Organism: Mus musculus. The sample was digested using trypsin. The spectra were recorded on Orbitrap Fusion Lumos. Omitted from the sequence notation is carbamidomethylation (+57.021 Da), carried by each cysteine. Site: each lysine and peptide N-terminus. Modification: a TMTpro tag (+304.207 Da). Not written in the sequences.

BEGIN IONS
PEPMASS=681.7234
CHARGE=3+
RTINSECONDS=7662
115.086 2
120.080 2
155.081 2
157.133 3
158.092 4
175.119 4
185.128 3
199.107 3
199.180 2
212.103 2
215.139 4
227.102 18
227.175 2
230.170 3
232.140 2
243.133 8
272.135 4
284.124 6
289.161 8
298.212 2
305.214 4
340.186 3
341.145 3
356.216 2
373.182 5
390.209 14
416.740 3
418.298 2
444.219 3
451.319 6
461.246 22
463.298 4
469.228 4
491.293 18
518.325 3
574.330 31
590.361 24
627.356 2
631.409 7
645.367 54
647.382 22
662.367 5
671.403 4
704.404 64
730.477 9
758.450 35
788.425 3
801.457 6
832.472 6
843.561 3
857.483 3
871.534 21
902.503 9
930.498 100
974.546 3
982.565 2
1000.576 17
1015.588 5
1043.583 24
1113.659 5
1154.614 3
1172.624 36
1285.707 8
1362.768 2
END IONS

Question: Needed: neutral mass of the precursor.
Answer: Multiplying (m/z − 1.00728) by 3 gives a neutral mass of 2042.148 Da.

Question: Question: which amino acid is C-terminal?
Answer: Arginine, i.e. R.

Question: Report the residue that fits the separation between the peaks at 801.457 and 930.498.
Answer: The difference is 129.041, which corresponds to glutamate (E), residue mass 129.043.

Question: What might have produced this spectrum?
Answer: WVGGPEIELIAIATGGR (prob. 99%)

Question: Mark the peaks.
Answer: b6 at 930.498; b4 at 704.404; y7 at 645.367; b8 at 1172.624; y8 at 758.450; y6 at 574.330; b2 at 590.361; b7 at 1043.583; b3 at 647.382; y5 at 461.246; y9 at 871.534; b1 at 491.293; internal PE at 227.102; y10 at 1000.576; y4 at 390.209; a6 at 902.503; y3 at 289.161; internal EI at 243.133; b9 at 1285.707; internal GPE at 284.124; b5 at 801.457; a7 at 1015.588; y11 at 1113.659; y4-NH3 at 373.182; y1 at 175.119; internal PEIE at 469.228; a1 at 463.298; whole tag at 305.214; y3-NH3 at 272.135; y1-NH3 at 158.092; internal EI-CO at 215.139; internal GGPE at 341.145; internal PE-CO at 199.107; internal IA at 185.128; y5-NH3 at 444.219; internal PEI at 340.186; b8-H2O at 1154.614; internal IA-CO at 157.133; y10-H2O at 982.565; internal IEL at 356.216; internal LIA at 298.212; internal GGP at 212.103; internal GP at 155.081; internal LI at 227.175; internal LI-CO at 199.180; y7-H2O at 627.356; y2 at 232.140

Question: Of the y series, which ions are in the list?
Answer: y1, y2, y3, y4, y5, y6, y7, y8, y9, y10 and y11.

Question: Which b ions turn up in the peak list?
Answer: b1, b2, b3, b4, b5, b6, b7, b8 and b9.